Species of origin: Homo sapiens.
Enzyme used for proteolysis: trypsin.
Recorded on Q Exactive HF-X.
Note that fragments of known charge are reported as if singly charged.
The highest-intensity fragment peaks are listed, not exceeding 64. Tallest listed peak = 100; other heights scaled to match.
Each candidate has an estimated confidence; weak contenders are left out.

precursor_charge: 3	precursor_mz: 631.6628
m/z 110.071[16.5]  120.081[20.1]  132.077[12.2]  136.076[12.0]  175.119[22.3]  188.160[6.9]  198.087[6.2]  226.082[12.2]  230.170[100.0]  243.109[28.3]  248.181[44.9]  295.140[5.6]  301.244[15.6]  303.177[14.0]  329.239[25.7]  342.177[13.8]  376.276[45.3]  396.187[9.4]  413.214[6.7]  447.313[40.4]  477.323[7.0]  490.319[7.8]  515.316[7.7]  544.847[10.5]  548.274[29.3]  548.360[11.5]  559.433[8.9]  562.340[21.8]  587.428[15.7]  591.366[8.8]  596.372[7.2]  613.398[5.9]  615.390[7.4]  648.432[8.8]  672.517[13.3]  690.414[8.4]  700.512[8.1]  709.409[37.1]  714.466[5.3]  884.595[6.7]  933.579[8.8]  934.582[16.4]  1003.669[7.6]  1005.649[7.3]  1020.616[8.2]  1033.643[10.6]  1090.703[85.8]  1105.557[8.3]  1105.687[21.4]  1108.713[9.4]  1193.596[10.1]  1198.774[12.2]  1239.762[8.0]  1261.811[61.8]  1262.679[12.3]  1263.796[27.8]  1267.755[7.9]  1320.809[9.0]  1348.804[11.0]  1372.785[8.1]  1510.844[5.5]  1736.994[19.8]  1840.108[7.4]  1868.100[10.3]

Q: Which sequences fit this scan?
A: NQVAMNPTNTIFDAK(+229.16)
Reliability: almost certain, 99%

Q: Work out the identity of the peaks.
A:
- imm F, 120.081
- b2-17, 226.082
- cleaved tag, 230.170
- b2, 243.109
- b3, 342.177
- y1, 376.276
- b4-17, 396.187
- b4, 413.214
- y2, 447.313
- y3, 562.340
- y4, 709.409

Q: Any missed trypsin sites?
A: None present.